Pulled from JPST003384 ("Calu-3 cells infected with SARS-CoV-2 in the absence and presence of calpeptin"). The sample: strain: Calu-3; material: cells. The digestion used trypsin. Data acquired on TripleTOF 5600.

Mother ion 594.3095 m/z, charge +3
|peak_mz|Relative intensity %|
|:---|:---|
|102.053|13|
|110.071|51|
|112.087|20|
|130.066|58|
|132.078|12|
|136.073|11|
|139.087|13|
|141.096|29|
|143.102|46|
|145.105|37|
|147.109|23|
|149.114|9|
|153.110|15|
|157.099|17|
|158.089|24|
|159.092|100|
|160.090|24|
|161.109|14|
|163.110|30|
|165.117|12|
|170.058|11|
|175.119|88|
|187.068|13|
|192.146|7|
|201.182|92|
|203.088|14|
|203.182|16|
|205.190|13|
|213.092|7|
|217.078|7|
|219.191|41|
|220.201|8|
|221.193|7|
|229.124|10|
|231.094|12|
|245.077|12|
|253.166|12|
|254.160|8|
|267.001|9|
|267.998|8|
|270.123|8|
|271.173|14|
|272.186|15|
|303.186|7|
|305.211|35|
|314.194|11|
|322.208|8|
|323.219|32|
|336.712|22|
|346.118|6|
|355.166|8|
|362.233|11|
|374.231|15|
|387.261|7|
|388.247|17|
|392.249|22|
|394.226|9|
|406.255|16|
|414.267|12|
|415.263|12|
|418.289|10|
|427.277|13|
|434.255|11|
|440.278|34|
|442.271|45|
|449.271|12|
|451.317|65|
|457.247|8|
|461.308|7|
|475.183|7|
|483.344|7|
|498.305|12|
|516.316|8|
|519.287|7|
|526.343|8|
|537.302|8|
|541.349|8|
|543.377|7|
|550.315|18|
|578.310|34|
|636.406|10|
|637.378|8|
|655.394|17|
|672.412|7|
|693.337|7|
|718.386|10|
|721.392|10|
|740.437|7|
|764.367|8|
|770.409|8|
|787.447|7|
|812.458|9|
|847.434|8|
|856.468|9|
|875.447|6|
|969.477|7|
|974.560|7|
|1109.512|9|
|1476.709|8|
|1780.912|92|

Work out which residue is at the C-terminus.
Arginine, symbol R.

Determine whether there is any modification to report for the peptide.
Yes. Modification list: an iTRAQ 8-plex tag on the N-terminus.

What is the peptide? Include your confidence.
1) [iTRAQ8plex]-SGEWTEDEVLRR | confident, 99%

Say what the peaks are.
159.092 immonium W
1780.912 p
175.119 y1
578.310 b3
336.712 y5++
392.249 b1
112.087 immonium R-NH3
550.315 a3
655.394 y5-NH3
272.186 y4++
427.277 y3-NH3
449.271 b2
498.305 int EVLR
314.194 y2-NH3
1109.512 b7
394.226 y6++
770.409 y6-NH3
847.434 b5-H2O
526.343 y4-NH3
787.447 y6
672.412 y5
543.377 y4

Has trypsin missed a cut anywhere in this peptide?
After R11; 1 in total.